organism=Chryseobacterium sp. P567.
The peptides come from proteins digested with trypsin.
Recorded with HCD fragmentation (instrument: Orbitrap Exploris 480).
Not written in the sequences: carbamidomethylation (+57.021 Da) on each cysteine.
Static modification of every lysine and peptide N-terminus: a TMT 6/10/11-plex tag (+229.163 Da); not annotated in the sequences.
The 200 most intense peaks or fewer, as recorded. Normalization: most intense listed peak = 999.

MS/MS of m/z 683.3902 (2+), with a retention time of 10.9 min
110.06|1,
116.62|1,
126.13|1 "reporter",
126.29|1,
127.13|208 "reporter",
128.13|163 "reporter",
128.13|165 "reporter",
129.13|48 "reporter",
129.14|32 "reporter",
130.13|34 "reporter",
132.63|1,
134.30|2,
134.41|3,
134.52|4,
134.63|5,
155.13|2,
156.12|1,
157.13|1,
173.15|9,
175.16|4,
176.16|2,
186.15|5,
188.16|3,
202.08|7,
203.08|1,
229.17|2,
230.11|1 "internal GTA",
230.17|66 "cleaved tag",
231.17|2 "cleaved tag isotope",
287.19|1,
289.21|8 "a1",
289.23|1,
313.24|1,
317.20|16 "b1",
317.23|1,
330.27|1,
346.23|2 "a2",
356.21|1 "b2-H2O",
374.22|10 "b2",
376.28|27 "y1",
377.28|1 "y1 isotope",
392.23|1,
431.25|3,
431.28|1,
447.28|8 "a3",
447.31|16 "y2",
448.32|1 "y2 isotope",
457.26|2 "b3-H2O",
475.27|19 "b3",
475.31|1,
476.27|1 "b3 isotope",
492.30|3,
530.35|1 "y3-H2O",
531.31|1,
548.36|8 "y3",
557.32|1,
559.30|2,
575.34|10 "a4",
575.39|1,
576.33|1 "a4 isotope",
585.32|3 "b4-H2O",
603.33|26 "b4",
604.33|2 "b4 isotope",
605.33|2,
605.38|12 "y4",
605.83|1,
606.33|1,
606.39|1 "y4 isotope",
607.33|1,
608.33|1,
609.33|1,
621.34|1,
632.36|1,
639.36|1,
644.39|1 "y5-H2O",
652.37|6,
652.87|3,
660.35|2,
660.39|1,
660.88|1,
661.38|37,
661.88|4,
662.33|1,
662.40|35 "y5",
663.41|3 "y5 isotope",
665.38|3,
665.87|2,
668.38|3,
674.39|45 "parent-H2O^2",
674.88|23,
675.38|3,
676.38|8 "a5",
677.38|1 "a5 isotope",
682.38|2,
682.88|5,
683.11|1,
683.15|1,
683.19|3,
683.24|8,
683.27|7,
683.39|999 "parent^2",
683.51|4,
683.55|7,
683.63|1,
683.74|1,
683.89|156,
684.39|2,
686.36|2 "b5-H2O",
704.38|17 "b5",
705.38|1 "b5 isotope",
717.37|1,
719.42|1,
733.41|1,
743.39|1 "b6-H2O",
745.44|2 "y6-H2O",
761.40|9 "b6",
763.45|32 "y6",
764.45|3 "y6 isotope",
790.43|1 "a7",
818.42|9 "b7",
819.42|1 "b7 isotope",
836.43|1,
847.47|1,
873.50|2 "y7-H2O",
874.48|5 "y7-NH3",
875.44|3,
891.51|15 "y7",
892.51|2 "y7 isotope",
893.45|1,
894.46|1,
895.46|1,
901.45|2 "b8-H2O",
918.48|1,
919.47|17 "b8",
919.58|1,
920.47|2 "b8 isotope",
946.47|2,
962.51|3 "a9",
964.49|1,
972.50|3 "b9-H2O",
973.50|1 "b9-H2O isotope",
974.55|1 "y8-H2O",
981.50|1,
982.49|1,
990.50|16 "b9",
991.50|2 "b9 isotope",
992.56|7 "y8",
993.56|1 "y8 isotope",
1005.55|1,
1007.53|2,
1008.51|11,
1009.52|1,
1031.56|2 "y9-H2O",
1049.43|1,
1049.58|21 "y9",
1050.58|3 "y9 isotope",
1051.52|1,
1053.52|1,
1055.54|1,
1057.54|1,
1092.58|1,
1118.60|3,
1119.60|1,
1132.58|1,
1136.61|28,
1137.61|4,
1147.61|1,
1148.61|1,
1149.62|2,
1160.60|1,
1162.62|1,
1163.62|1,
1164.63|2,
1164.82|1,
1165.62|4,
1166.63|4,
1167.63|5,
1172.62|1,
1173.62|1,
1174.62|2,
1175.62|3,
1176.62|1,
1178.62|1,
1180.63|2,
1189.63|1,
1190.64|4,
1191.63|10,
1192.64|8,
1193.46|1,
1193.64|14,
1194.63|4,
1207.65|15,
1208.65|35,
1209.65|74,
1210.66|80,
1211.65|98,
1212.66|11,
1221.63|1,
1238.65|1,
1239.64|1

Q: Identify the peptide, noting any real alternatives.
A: SGTQTGGTAK
How sure: very strong, 99%